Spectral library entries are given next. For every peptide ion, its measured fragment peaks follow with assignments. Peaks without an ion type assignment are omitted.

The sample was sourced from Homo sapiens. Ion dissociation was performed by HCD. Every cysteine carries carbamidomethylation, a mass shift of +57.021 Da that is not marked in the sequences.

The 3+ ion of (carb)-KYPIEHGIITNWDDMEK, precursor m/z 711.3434
147.112:89(y1) 159.092:78(imm W) 258.144:103(y2-H2O) 276.156:77(y2) 307.176:247(a2) 318.145:87(b2-NH3) 335.170:105(b2) 407.194:121(y3)
491.260:144(b8²⁺) 522.222:169(y4) 637.249:138(y5) 729.836:141(y12²⁺) 794.363:57(y13²⁺) 823.328:143(y6) 851.402:60(b7-NH3) 890.428:86(y15-H2O²⁺)
899.426:999(y15²⁺) 937.364:83(y7) 980.956:55(y16²⁺) 981.462:83(y16²⁺ M+1) 1038.417:159(y8)
Estimated probability: 99%

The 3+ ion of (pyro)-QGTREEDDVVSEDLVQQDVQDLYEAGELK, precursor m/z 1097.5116
260.196:113(y2) 332.108:297(internal SED) 372.151:114(internal QQD) 446.261:255(y4) 517.299:192(y5) 646.339:293(y6) 799.321:125(b7) 809.399:380(y7)
914.346:246(b8) 922.484:135(y8) 1013.412:545(b9) 1037.517:351(y9) 1112.477:999(b10) 1148.548:101(y10-NH3) 1165.568:386(y10) 1199.524:115(b11)
1264.641:247(y11) 1328.551:158(b12) 1379.671:349(y12) 1443.585:754(b13) 1490.708:159(y13-NH3) 1507.721:305(y13) 1556.676:369(b14) 1618.769:218(y14-NH3)
1635.780:338(y14) 1655.741:613(b15) 1734.853:101(y15)
Estimated probability: 99%

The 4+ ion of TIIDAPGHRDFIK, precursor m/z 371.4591
110.072:62(imm H) 120.081:80(imm F) 129.103:193(y1-H2O) 130.087:183(y1-NH3) 147.113:233(y1) 187.144:999(a2) 201.123:87(internal ID-CO) 215.139:140(b2)
229.119:113(internal ID) 260.196:44(y2) 323.849:48(y8³⁺) 407.266:45(y3) 436.742:60(y7²⁺) 485.268:395(y8²⁺) 520.786:157(y9²⁺) 563.267:60(internal PGHRD)
578.300:192(y10²⁺) 710.337:64(internal PGHRDF) 872.473:55(y7) 969.527:45(y8)
Estimated probability: 99%